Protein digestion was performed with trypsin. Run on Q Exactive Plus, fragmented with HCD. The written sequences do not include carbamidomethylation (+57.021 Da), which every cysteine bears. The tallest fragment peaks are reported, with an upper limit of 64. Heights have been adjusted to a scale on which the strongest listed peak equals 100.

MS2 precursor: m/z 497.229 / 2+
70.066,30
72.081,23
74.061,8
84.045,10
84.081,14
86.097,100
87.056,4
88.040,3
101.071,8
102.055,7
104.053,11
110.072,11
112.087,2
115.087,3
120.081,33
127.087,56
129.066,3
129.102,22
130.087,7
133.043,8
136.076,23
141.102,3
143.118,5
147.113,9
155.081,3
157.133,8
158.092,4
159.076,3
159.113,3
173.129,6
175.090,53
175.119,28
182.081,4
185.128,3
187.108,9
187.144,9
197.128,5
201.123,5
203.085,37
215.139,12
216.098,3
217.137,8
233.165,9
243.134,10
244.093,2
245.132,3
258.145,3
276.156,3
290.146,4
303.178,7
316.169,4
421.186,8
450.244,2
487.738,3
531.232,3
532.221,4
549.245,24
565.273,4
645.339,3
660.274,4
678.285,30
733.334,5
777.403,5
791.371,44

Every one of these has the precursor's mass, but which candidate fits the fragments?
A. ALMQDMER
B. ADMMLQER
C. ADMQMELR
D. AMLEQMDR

Answer: D (AMLEQMDR). b and y ions matched: 4 for A, 1 for B, 1 for C and 8 for D.

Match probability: 0.99
Explained peaks: Imm-E-H2O (84.045), Imm-L/I (86.097), Imm-D (88.040), Imm-Q (101.071), Imm-E (102.055), Imm-M (104.053), Imm-R-NH3 (112.087), y(1)-NH3 (158.092), a(2) (175.090), y(1) (175.119), b(2) (203.085), int. LE-CO (215.139), int. ML-CO (217.137), int. LE (243.134), int. ML (245.132), y(2) (290.146), b(3) (316.169), y(3) (421.186), y(4)-H2O (531.232), y(4)-NH3 (532.221), y(4) (549.245), y(5)-H2O (660.274), y(5) (678.285), y(6) (791.371)